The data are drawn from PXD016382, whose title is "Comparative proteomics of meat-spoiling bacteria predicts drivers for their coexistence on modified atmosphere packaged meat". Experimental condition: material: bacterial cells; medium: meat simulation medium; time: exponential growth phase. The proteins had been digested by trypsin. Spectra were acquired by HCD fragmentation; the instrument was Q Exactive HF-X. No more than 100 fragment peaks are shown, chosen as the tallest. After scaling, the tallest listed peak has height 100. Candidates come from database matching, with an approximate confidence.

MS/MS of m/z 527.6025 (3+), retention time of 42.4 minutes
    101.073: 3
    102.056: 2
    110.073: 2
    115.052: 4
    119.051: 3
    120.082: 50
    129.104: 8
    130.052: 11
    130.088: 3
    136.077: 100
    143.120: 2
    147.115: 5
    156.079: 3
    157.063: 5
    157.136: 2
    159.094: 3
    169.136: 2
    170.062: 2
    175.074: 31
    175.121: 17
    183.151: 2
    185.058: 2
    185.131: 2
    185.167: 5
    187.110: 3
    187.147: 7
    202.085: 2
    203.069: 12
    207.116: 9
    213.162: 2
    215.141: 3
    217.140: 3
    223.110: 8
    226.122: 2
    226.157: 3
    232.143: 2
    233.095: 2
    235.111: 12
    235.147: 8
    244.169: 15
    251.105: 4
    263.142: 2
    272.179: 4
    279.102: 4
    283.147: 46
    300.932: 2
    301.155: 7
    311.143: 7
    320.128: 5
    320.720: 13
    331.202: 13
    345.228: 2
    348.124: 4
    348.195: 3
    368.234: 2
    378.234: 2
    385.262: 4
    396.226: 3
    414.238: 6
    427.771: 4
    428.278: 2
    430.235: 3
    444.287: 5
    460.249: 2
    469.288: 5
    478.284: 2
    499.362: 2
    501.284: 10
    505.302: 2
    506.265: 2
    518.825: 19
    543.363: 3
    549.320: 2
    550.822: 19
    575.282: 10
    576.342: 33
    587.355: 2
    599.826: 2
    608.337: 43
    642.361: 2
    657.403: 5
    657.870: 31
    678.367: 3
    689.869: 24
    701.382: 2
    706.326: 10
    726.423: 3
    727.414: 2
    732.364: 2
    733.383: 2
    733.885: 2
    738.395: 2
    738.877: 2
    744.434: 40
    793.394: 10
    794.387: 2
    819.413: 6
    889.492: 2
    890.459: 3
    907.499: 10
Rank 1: DSYDVM[+15.9949]VDRVPIR, probability 99%
PTMs: oxidation on M6; Formula: C67H109N19O23S; Theoretical neutral mass: 1579.7664 Da; Precursor error: +12.1 ppm; Backbone bonds with an ion: 10 of 12; Protein match: Sporulation initiation inhibitor protein Soj (KII88_02685, A0AB35FXS4); Species: Leuconostoc gelidum; Observed mass: 1579.786 Da; Order not fixed by the main ion series: R9-V10, P11-I12
Assignments: immonium Y at 136.077; a2 at 175.074; y1 at 175.121; b2-18 at 185.058; b2 at 203.069; y5^2 at 320.720; b3-18 at 348.124; y3-17 at 368.234; y6^2 at 378.234; y3 at 385.262; y7^2 at 427.771; y11^3 at 460.249; y8-64^2 at 469.288; y8^2 at 501.284; y9-64^2 at 518.825; y9^2 at 550.822; y10-17^2 at 599.826; y10^2 at 608.337; y11-64^2 at 657.870; y11^2 at 689.869; y12-64^2 at 701.382; y12^2 at 733.383; y12^2 M+1 at 733.885
Likely co-fragmented peptide: FYSNVLSPK/2 at m/z 527.79, with y1 at 147.115; y2 at 244.169; b2 at 311.143; y3 at 331.202; y4 at 444.287; y6 at 657.403; y7 at 744.434; y8 at 907.499